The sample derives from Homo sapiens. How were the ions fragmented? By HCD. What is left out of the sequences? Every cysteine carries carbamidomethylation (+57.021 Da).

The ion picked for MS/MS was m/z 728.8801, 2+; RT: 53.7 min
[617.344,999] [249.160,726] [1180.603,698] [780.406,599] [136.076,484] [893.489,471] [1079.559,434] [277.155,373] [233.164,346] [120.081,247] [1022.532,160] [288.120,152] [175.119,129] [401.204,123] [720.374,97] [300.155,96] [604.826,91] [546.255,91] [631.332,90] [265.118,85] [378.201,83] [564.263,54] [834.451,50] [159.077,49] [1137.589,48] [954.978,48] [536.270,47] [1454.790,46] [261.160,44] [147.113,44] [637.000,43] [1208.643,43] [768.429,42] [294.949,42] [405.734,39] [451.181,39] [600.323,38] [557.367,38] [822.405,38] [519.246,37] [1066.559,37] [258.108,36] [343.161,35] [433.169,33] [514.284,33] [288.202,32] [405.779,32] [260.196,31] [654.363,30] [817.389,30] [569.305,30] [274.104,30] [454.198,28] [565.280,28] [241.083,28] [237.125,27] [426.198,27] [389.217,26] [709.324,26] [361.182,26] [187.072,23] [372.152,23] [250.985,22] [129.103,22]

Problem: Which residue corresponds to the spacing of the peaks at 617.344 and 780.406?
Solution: The gap equals 163.062 and corresponds to tyrosine (Y), which has a residue mass of 163.063.

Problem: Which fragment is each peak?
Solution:
Imm-Y: 136.076
int TG: 159.077
y1: 175.119
int GE: 187.072
int YT-CO: 237.125
a2: 249.160
int YT: 265.118
b2: 277.155
int TGE: 288.120
y2: 288.202
int GEL: 300.155
b3: 378.201
int TGEL: 401.204
int YTGE: 451.181
a5: 536.270
b5-H2O: 546.255
b5: 564.263
y5-NH3: 600.323
y5: 617.344
y6: 780.406
b7-H2O: 822.405
y7: 893.489
y8: 1022.532
y9: 1079.559
y10: 1180.603

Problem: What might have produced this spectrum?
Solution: LYTGELYPTMIR [0.99]

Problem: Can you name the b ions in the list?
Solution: b2, b3 and b5.

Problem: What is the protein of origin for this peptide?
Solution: Solute carrier family 22 member 6 (SLC22A6, Q4U2R8), residues 443 to 454.